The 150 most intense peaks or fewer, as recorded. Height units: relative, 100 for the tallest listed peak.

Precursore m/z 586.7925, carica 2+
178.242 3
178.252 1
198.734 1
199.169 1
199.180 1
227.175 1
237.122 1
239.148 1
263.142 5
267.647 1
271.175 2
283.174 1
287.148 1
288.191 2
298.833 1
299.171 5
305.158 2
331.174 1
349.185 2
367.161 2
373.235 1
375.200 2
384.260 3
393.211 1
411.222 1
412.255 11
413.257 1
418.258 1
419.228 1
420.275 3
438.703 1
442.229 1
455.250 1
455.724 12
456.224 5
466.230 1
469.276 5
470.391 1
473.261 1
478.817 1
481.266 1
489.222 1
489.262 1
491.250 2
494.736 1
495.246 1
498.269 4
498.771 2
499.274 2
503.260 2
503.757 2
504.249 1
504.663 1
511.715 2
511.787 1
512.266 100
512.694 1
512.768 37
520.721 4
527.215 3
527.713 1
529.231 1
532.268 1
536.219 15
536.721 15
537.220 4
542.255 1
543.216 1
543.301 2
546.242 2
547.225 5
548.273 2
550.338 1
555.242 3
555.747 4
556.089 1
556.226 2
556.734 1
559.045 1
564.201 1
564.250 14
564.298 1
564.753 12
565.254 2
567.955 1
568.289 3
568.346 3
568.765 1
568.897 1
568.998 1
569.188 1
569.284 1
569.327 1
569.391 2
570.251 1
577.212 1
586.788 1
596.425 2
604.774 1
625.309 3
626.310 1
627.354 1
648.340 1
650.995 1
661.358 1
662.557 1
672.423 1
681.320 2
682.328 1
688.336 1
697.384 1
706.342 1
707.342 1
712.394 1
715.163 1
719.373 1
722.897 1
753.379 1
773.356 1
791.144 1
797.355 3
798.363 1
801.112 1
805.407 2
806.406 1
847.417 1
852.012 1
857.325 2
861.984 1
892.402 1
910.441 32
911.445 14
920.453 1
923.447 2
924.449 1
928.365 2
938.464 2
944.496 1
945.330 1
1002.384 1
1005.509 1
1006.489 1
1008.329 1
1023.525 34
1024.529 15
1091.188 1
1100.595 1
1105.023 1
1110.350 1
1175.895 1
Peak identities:
- 263.142: y2 +IM
- 491.250: y4 +DL
- 548.273: y5 +G
- 661.358: y6 +L
- 938.464: y8 +NY
- 625.309: b5
- 797.355: b7 +GD
- 910.441: b8 +L
- 455.724: b8++
- 1023.525: b9 +I
- 512.266: b9++
- 920.453: y8-H2O
- 1005.509: b9-H2O
- 503.260: b9-H2O++
- 503.757: b9-NH3++
- 586.788: parent++
- 199.180: internal LI-CO
- 227.175: internal LI
- 456.224: b8++ M+1
- 512.768: b9++ M+1
- 626.310: b5 M+1
- 798.363: b7 M+1
- 911.445: b8 M+1
- 1024.529: b9 M+1
Candidate peptides:
#1 HPNYLGDLIM (99%)
PTMs: none | Chemical formula: C53H81N13O15S | Calculated monoisotopic mass: 1171.5696 Da | Neutral mass: 1171.570 Da

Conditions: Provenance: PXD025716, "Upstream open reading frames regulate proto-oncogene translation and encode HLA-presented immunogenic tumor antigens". Sample from Homo sapiens. HLA class I immunoaffinity purification with pan-HLA antibody W6/32 from CD34-enriched progenitor cells; peptides separated on 25 cm PepMap nano-LC column, 90 min gradient, Orbitrap Fusion Lumos, data-dependent top-speed CID, m/z 400–650. Sample conditions: material: CD34-enriched hematopoietic progenitor cells from mobilized blood; clinical group: benign (no hematological malignancy); extract: HLA class I peptides (W6/32 immunoaffinity); method: nano-LC-MS/MS, Orbitrap Fusion Lumos, CID, positive. The spectra come from peptides that were not subjected to protease digestion. Fragmentation: CID.